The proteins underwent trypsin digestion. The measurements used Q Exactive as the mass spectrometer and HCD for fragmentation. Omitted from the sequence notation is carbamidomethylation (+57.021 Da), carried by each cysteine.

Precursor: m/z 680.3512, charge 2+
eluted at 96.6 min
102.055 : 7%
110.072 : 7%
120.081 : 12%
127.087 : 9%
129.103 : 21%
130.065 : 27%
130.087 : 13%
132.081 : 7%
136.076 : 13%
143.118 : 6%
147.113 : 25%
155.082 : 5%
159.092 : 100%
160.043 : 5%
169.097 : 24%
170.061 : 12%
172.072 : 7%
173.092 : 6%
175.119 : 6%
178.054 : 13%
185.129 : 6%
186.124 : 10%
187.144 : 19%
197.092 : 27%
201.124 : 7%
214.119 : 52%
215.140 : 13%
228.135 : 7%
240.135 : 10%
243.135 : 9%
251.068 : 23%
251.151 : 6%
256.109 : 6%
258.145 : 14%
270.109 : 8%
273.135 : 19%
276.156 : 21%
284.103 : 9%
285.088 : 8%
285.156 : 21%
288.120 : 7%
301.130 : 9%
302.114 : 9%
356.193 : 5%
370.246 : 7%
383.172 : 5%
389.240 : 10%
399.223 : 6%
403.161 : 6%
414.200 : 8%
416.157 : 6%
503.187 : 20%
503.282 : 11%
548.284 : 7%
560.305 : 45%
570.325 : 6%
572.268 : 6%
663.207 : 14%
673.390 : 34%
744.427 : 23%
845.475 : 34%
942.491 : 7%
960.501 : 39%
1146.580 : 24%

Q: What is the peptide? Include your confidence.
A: VNWDTALGNIEK (prob. 99%)

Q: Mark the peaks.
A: 147.113 [y1 +K]; 276.156 [y2 +E]; 389.240 [y3 +I]; 503.282 [y4 +N]; 560.305 [y5 +G]; 673.390 [y6 +L]; 744.427 [y7 +A]; 845.475 [y8 +T]; 960.501 [y9 +D]; 1146.580 [y10 +W]; 214.119 [b2 +VN]; 129.103 [y1-H2O]; 130.087 [y1-NH3]; 258.145 [y2-H2O]; 942.491 [y9-H2O]; 197.092 [b2-NH3]; 383.172 [b3-NH3]; 186.124 [a2]; 155.082 [internal TA-H2O]; 172.072 [internal GN]; 173.092 [internal TA]; 185.129 [internal AL]; 215.140 [internal IE-CO]; 228.135 [internal NI]; 243.135 [internal IE]; 270.109 [internal DTA-H2O]; 273.135 [internal NW-CO]; 285.156 [internal LGN]; 288.120 [internal DTA]; 301.130 [internal NW]; 302.114 [internal WD]; 356.193 [internal ALGN]; 403.161 [internal WDT]; 414.200 [internal GNIE]; 416.157 [internal NWD]; 102.055 [imm(E)]; 159.092 [imm(W)]

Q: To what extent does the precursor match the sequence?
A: The calculated m/z equals 680.3488; accordingly, the error equals +3.5 ppm.

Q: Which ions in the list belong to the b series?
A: b2.

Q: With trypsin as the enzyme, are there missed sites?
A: No site was missed.